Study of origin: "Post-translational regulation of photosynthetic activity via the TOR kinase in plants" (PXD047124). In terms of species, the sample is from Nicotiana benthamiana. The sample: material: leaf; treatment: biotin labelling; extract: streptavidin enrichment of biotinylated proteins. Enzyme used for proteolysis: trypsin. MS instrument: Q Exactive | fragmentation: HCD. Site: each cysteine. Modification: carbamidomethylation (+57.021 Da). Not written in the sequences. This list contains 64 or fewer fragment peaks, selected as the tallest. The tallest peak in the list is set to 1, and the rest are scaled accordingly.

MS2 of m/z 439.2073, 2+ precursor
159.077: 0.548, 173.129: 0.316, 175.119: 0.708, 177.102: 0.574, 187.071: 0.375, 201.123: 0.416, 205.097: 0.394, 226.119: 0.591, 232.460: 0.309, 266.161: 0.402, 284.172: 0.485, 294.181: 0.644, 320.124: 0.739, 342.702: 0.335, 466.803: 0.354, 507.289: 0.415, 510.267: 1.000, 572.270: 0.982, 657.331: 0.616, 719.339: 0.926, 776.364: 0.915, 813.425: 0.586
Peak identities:
  294.181 y2 +FK
  572.270 y4 +DY
  719.339 y5 +F
  776.364 y6 +G
  159.077 b2 +TG
  320.124 internal GFD
Interpretation: TGFDYFK
How sure: 0.98
Molecular formula: C43H56N8O12; Mass error: -2.0 ppm; Explained intensity: 38%; Cleavages seen: 4 of 6